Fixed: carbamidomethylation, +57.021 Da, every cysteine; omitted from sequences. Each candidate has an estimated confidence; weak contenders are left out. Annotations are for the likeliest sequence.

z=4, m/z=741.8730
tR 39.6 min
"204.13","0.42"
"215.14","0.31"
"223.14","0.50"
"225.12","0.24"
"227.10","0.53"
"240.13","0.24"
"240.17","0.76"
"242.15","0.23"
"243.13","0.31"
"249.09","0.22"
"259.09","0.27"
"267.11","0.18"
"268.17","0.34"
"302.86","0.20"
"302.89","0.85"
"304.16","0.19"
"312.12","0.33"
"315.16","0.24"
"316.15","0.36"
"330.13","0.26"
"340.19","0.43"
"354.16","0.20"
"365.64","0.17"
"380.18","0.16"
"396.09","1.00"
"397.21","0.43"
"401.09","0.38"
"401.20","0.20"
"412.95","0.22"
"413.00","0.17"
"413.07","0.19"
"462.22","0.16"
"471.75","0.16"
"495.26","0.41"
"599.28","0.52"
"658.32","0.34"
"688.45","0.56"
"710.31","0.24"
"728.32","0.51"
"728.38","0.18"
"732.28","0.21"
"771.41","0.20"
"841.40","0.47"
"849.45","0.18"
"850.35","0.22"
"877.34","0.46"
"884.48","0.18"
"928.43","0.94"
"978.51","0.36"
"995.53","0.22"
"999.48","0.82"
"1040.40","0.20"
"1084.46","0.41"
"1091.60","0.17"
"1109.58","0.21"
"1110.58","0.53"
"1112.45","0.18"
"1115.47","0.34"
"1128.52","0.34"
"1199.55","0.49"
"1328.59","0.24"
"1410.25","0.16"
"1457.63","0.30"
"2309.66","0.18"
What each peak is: {"204.13": "y2 +GK", "462.22": "y4 +EE", "599.28": "y5 +H", "728.32": "y6 +E", "841.40": "y7 +L", "928.43": "y8 +S", "999.48": "y9 +A", "1128.52": "y10 +E", "1199.55": "y11 +A", "1328.59": "y12 +E", "1457.63": "y13 +E", "268.17": "b2 +(+26.02)-QL", "397.21": "b3 +E", "995.53": "b8", "315.16": "y3-H2O", "316.15": "y3-NH3", "710.31": "y6-H2O", "380.18": "b3-NH3", "978.51": "b8-NH3", "1091.60": "b9-NH3", "240.17": "a2", "215.14": "LE-CO internal", "225.12": "LE-H2O internal", "242.15": "LQ internal", "243.13": "LE internal", "259.09": "EE internal", "267.11": "EH internal", "312.12": "EEA-H2O internal", "330.13": "EEA internal", "401.20": "SALE internal"}
Peptide call: (+26.02)-QLEVEKLELQSALEEAEASLEHEEGK [75%]

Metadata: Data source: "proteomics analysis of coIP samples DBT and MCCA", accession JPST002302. Species of origin: Mus musculus. Recorded for this sample: genotype: wild type; treatment: IgG control pull-down. Digestion enzyme: trypsin. The peptide ions were fragmented by HCD; the mass spectrometer was Q Exactive.